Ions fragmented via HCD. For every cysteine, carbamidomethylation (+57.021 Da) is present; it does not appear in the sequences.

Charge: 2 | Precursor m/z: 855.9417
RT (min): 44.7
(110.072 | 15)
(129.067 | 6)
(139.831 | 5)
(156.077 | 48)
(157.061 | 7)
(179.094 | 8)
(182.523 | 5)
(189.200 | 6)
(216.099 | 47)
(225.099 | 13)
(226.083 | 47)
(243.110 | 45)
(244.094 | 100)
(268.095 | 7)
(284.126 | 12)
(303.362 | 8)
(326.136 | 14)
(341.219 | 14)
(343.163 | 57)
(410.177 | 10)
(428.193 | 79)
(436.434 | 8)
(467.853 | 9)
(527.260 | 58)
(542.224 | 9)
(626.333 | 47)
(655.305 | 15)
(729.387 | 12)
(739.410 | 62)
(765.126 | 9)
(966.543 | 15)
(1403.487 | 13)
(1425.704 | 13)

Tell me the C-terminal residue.
Histidine (H).

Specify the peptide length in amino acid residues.
The peptide is 16 residues long.

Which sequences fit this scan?
NEVDSTVNIIVVGQSH, 99%

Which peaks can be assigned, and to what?
156.077 is y(1), 243.110 is y(2), 428.193 is y(4), 527.260 is y(5), 626.333 is y(6), 739.410 is y(7), 966.543 is y(9), 244.094 is b(2), 343.163 is b(3), 225.099 is y(2)-H2O, 410.177 is y(4)-H2O, 226.083 is b(2)-H2O, 326.136 is b(3)-NH3, 216.099 is a(2), 341.219 is int(NII), 110.072 is imm. H

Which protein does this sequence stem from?
Interferon regulatory factor 2 (IRF2, P14316), residues 167 to 182.